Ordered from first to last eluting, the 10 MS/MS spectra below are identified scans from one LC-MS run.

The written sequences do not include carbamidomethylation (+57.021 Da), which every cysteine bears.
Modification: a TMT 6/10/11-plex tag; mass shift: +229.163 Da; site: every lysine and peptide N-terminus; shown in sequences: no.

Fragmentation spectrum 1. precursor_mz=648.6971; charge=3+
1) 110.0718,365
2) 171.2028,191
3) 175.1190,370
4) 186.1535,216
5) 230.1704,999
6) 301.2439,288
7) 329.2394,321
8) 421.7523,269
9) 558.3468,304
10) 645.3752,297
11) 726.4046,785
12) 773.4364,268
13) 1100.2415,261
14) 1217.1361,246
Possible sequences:
1. VTQSQTVEVPFRPAR (prob. 0.90)
Fragment annotation:
1) 110.0718,365 = ?
2) 171.2028,191 = ?
3) 175.1190,370 = y1
4) 186.1535,216 = ?
5) 230.1704,999 = tag ion
6) 301.2439,288 = a1
7) 329.2394,321 = b1
8) 421.7523,269 = y7++
9) 558.3468,304 = b3
10) 645.3752,297 = b4
11) 726.4046,785 = y6-NH3
12) 773.4364,268 = b5
13) 1100.2415,261 = ?
14) 1217.1361,246 = ?

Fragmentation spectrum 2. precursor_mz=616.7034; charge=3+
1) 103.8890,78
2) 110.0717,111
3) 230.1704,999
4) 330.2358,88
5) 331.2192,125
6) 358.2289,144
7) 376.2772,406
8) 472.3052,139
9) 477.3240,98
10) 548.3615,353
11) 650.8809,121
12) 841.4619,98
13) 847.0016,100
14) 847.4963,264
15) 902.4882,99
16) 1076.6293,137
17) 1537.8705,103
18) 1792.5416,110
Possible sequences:
1. QLKDELDATK (prob. 0.99)
Fragment annotation:
1) 103.8890,78 = ?
2) 110.0717,111 = ?
3) 230.1704,999 = tag ion
4) 330.2358,88 = a1
5) 331.2192,125 = ?
6) 358.2289,144 = b1
7) 376.2772,406 = y1
8) 472.3052,139 = b4++
9) 477.3240,98 = y2
10) 548.3615,353 = y3
11) 650.8809,121 = b7++
12) 841.4619,98 = ?
13) 847.0016,100 = ?
14) 847.4963,264 = ?
15) 902.4882,99 = ?
16) 1076.6293,137 = ?
17) 1537.8705,103 = ?
18) 1792.5416,110 = ?

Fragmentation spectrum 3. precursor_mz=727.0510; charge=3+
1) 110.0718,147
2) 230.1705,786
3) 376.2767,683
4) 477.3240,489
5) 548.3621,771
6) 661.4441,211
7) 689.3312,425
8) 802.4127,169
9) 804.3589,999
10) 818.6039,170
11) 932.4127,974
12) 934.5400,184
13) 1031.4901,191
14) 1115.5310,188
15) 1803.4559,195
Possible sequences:
1. DQTDDQVTIDSAIATK (prob. 0.99)
Fragment annotation:
1) 110.0718,147 = ?
2) 230.1705,786 = tag ion
3) 376.2767,683 = y1
4) 477.3240,489 = y2
5) 548.3621,771 = y3
6) 661.4441,211 = y4
7) 689.3312,425 = b4
8) 802.4127,169 = ?
9) 804.3589,999 = b5
10) 818.6039,170 = ?
11) 932.4127,974 = b6
12) 934.5400,184 = y7
13) 1031.4901,191 = b7
14) 1115.5310,188 = ?
15) 1803.4559,195 = ?

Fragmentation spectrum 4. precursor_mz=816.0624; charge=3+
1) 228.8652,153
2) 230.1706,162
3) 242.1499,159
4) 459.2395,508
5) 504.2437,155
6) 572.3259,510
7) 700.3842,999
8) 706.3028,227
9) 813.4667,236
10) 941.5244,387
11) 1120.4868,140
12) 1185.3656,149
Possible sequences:
1. NDLQLQVASEGENLSDAEER (prob. 0.90)
Fragment annotation:
1) 228.8652,153 = ?
2) 230.1706,162 = tag ion
3) 242.1499,159 = internal LQ
4) 459.2395,508 = b2
5) 504.2437,155 = y4
6) 572.3259,510 = b3
7) 700.3842,999 = b4
8) 706.3028,227 = y6
9) 813.4667,236 = b5
10) 941.5244,387 = b6
11) 1120.4868,140 = ?
12) 1185.3656,149 = ?

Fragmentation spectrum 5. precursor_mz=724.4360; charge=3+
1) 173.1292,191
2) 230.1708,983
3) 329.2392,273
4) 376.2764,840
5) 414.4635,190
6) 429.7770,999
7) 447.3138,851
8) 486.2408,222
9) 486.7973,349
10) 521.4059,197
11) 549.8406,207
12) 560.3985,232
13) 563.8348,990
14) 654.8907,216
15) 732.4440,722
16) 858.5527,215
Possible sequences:
1. VKGDNPGISIGDIAK (prob. 0.99)
Fragment annotation:
1) 173.1292,191 = ?
2) 230.1708,983 = tag ion
3) 329.2392,273 = b1
4) 376.2764,840 = y1
5) 414.4635,190 = ?
6) 429.7770,999 = b4++
7) 447.3138,851 = y2
8) 486.2408,222 = ?
9) 486.7973,349 = b5++
10) 521.4059,197 = ?
11) 549.8406,207 = ?
12) 560.3985,232 = y3
13) 563.8348,990 = b7++
14) 654.8907,216 = b9-H2O++
15) 732.4440,722 = y5
16) 858.5527,215 = b4

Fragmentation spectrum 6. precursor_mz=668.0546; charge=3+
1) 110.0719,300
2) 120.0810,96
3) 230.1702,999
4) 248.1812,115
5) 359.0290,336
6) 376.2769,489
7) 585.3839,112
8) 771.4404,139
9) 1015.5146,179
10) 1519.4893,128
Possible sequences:
1. LLEGEEDRLATGIK (prob. 0.90)
Fragment annotation:
1) 110.0719,300 = ?
2) 120.0810,96 = ?
3) 230.1702,999 = tag ion
4) 248.1812,115 = ?
5) 359.0290,336 = ?
6) 376.2769,489 = y1
7) 585.3839,112 = b3
8) 771.4404,139 = b5
9) 1015.5146,179 = b7
10) 1519.4893,128 = ?

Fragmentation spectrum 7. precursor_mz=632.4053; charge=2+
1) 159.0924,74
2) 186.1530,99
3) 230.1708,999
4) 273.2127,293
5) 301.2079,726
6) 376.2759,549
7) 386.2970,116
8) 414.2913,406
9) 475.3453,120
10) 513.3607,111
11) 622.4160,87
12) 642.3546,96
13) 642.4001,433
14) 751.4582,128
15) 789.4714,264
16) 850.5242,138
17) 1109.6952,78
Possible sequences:
1. AIVEFVK (prob. 0.99)
Fragment annotation:
1) 159.0924,74 = ?
2) 186.1530,99 = ?
3) 230.1708,999 = tag ion
4) 273.2127,293 = a1
5) 301.2079,726 = b1
6) 376.2759,549 = y1
7) 386.2970,116 = a2
8) 414.2913,406 = b2
9) 475.3453,120 = y2
10) 513.3607,111 = b3
11) 622.4160,87 = y3
12) 642.3546,96 = ?
13) 642.4001,433 = b4
14) 751.4582,128 = y4
15) 789.4714,264 = b5
16) 850.5242,138 = y5
17) 1109.6952,78 = ?

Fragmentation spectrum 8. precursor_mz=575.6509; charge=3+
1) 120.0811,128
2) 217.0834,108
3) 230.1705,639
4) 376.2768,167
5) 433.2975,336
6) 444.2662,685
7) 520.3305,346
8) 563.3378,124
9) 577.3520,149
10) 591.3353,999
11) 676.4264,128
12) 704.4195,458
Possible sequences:
1. VDFILSEDGSGK (prob. 0.99)
Fragment annotation:
1) 120.0811,128 = imm(F)
2) 217.0834,108 = internal SE
3) 230.1705,639 = tag ion
4) 376.2768,167 = y1
5) 433.2975,336 = y2
6) 444.2662,685 = b2
7) 520.3305,346 = y3
8) 563.3378,124 = a3
9) 577.3520,149 = y4
10) 591.3353,999 = b3
11) 676.4264,128 = a4
12) 704.4195,458 = b4

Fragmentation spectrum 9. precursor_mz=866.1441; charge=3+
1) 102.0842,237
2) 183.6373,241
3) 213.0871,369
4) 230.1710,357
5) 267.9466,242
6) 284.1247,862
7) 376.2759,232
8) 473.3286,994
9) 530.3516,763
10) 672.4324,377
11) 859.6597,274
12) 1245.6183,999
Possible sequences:
1. LVMVEEDAEPDALIQALGPK (prob. 0.90)
Fragment annotation:
1) 102.0842,237 = ?
2) 183.6373,241 = ?
3) 213.0871,369 = internal PD
4) 230.1710,357 = tag ion
5) 267.9466,242 = ?
6) 284.1247,862 = internal PDA
7) 376.2759,232 = y1
8) 473.3286,994 = y2
9) 530.3516,763 = y3
10) 672.4324,377 = b4
11) 859.6597,274 = ?
12) 1245.6183,999 = b9

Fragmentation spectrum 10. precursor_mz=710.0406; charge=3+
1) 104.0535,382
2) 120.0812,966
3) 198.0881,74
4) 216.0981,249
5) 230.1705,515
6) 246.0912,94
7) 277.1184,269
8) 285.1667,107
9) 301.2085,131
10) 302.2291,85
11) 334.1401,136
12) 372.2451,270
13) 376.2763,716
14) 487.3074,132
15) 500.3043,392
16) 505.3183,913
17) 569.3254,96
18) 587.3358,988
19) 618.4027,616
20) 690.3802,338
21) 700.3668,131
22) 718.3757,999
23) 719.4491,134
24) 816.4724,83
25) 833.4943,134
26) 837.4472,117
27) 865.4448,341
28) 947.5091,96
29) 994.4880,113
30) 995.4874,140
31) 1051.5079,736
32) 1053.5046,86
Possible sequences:
1. AAQSMFEGLMNTLEK (prob. 0.99)
Fragment annotation:
1) 104.0535,382 = imm(M)
2) 120.0812,966 = imm(F)
3) 198.0881,74 = internal QS-H2O
4) 216.0981,249 = internal QS
5) 230.1705,515 = tag ion
6) 246.0912,94 = internal MN
7) 277.1184,269 = internal FE
8) 285.1667,107 = ?
9) 301.2085,131 = b1
10) 302.2291,85 = ?
11) 334.1401,136 = internal FEG
12) 372.2451,270 = b2
13) 376.2763,716 = y1
14) 487.3074,132 = y2-H2O
15) 500.3043,392 = b3
16) 505.3183,913 = y2
17) 569.3254,96 = b4-H2O
18) 587.3358,988 = b4
19) 618.4027,616 = y3
20) 690.3802,338 = a5
21) 700.3668,131 = b5-H2O
22) 718.3757,999 = b5
23) 719.4491,134 = y4
24) 816.4724,83 = y5-NH3
25) 833.4943,134 = y5
26) 837.4472,117 = a6
27) 865.4448,341 = b6
28) 947.5091,96 = y6-NH3
29) 994.4880,113 = b7
30) 995.4874,140 = b7 M+1
31) 1051.5079,736 = b8
32) 1053.5046,86 = ?

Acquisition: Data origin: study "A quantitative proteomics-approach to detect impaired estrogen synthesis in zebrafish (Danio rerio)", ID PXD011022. Source species: Danio rerio. Zebrafish were exposed for 21 days to the aromatase inhibitor fadrozole at 0, 0.1, 1 and 10 µg/L in a fish short-term reproduction assay to link aromatase inhibition with reproductive effects. Liver and gonad proteomes of each sex were quantified by TMT-6plex, with the dose groups and replicates pooled into one multiplexed run per tissue. The digestion used trypsin. Tandem mass spectra were obtained on Q Exactive.